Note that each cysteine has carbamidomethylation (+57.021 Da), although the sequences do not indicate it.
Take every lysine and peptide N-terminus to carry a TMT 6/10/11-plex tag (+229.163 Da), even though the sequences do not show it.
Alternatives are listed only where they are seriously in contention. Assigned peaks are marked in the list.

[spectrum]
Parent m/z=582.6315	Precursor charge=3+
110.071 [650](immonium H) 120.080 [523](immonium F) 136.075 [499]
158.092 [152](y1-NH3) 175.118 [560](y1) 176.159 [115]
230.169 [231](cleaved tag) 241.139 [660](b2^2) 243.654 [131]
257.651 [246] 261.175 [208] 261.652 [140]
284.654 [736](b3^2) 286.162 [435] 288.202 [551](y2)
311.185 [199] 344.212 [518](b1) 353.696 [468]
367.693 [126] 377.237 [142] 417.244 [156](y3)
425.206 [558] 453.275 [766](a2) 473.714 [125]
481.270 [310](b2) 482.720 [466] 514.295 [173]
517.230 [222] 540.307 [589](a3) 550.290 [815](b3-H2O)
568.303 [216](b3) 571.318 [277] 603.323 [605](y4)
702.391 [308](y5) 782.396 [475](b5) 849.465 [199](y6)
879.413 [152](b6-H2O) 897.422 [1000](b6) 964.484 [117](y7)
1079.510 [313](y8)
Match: NHSVDDFVWELR
P(correct): 99%
Modifications: only the fixed ones
Formula: C76[13C]4H117N20[15N]O23
Calculated monoisotopic mass: 1744.8736 Da
Precursor error: -0.5 ppm
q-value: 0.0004
Neutral mass: 1744.873 Da

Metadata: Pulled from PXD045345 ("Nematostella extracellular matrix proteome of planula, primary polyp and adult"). The biological source of the sample is Nematostella vectensis. The sample: material: decellularized mesoglea (extracellular matrix). Enzymatic digestion was performed using trypsin. Instrument for these spectra: Q Exactive.